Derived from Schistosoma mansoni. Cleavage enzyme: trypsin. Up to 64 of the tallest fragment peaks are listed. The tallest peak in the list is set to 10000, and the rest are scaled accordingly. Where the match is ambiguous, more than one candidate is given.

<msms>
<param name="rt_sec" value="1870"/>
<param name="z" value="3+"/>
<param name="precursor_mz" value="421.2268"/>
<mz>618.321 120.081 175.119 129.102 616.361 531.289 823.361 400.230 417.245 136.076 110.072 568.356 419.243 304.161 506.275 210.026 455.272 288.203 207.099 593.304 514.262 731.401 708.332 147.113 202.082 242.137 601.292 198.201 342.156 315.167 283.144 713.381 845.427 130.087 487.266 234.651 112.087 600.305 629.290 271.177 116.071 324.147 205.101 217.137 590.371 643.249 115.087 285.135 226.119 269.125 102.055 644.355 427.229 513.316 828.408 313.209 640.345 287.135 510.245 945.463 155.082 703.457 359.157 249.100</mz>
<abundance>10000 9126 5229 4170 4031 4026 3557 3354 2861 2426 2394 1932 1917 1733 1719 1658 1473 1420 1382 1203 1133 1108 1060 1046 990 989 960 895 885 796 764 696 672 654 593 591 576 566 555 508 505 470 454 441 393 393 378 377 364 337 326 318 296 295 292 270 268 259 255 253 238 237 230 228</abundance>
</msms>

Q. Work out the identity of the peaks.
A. 175.12 is y1 +R, 304.16 is y2 +E, 417.25 is y3 +L, 531.29 is y4 +N, 618.32 is y5 +S, 400.23 is b3 +RKD, 644.36 is b5 +ML, 845.43 is b7 +SN, 287.14 is y2-NH3, 514.26 is y4-NH3, 600.31 is y5-H2O, 601.29 is y5-NH3, 713.38 is b6-H2O, 828.41 is b7-NH3, 616.36 is a5, 315.17 is int(LSN), 102.06 is Imm-E, 112.09 is Imm-R-NH3

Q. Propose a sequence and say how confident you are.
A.
- RKDMLSNLER, probability 0.99